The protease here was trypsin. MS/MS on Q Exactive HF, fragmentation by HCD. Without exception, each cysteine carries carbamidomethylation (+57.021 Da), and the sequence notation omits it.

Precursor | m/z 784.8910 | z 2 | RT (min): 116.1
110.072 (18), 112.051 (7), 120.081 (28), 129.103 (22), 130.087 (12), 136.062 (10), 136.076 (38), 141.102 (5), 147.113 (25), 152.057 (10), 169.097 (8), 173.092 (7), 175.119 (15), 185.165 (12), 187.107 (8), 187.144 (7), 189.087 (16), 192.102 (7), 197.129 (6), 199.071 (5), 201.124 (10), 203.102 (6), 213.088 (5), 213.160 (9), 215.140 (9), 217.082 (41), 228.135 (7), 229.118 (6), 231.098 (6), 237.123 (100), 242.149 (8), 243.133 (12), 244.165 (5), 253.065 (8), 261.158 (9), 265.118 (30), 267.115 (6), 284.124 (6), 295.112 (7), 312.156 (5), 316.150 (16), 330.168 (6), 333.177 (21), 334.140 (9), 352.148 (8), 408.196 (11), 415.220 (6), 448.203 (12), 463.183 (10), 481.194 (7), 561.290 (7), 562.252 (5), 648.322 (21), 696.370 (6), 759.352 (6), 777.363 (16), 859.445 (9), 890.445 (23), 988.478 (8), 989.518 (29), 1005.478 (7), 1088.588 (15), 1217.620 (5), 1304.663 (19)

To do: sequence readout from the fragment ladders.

The neutral mass calculated from the precursor m/z 784.8910 and charge 2+ is 1567.767 Da.

The y series goes from the C-terminus, and its starting value is water plus a proton (19.018):
y1 147.113: +128.095 = K
y? 333.177: +186.064 = a gap that could be W, or A + D, or E + G
y? 448.203: +115.026 = D
y? 561.290: +113.087 = L/I
y? 648.322: +87.032 = S
y? 777.363: +129.041 = E
y? 890.445: +113.082 = L/I
y? 989.518: +99.073 = V
y? 1088.588: +99.070 = V
y? 1217.620: +129.032 = E
y? 1304.663: +87.043 = S
Step from the final y ion to the whole peptide (MH+): 264.11 = a gap that could be T + Y

Start at 1.007 (a proton) and follow the b series from the N-terminus:
b2 265.118: +264.111 = a gap that could be T + Y
b3 352.148: +87.030 = S
b4 481.194: +129.046 = E

What the steps support is <264.111>SEVVLESLD<186.064>K; they leave the rest open. Each L may be isoleucine.

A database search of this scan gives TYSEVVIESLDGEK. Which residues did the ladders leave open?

TY weighs 264.111, for the gap of 264.111.
GE weighs 186.064, for the gap of 186.064.
Whole peptide: calculated 1567.762 Da, measured 1567.767.

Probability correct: 0.99
Fragment matches:
mz,ion
129.10,y1-H2O
130.09,y1-NH3
136.08,imm(Y)
147.11,y1
185.17,int(VI-CO)
189.09,int(SE-CO)
199.07,int(SE-H2O)
201.12,int(SL)
213.16,int(VI)
215.14,int(IE-CO)
217.08,int(SE)
229.12,int(EV)
237.12,a2
243.13,int(IE)
265.12,b2
312.16,int(IES-H2O)
316.15,y3-NH3
330.17,int(IES)
333.18,y3
334.14,b3-H2O
352.15,b3
415.22,int(SEVV)
448.20,y4
463.18,b4-H2O
481.19,b4
561.29,y5
562.25,b5-H2O
648.32,y6
759.35,y7-H2O
777.36,y7
890.45,y8
989.52,y9
1088.59,y10
1217.62,y11
1304.66,y12